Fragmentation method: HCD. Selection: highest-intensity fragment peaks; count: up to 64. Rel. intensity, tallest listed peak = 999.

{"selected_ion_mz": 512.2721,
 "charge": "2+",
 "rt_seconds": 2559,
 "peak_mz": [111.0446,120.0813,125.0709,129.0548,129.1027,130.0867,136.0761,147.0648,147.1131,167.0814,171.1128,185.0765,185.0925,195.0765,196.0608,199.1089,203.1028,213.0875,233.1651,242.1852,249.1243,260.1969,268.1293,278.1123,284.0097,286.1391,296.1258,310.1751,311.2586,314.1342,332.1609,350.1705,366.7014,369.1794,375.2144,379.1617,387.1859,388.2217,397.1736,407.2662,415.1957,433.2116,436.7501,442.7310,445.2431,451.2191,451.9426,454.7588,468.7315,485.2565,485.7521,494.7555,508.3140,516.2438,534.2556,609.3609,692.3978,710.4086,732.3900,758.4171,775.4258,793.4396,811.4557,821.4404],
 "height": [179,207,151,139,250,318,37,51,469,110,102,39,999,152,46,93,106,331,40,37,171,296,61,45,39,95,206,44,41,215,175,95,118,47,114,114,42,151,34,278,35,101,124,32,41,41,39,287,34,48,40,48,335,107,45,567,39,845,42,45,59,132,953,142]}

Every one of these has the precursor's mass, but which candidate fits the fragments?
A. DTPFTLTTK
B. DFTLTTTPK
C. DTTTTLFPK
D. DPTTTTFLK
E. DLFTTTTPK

D, which is DPTTTTFLK. b and y ion matches: 4 for A, 2 for B, 2 for C, 10 for D and 2 for E.

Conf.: confident
Labelled peaks: imm. F 120.0813 | y1-H2O+ 129.1027 | y1-NH3+ 130.0867 | y1+ 147.1131 | internal PT-CO 171.1128 | a2+ 185.0925 | b2-H2O+ 195.0765 | internal PT 199.1089 | internal TT 203.1028 | b2+ 213.0875 | y2-H2O+ 242.1852 | internal TF 249.1243 | y2+ 260.1969 | a3+ 286.1391 | b3-H2O+ 296.1258 | b3+ 314.1342 | internal TTF-H2O 332.1609 | internal TTF 350.1705 | b4-H2O+ 397.1736 | y3+ 407.2662 | internal TTTF 451.2191 | y8++ 454.7588 | y4+ 508.3140 | y5+ 609.3609 | y6-H2O+ 692.3978 | y6+ 710.4086 | y7-H2O+ 793.4396 | y7+ 811.4557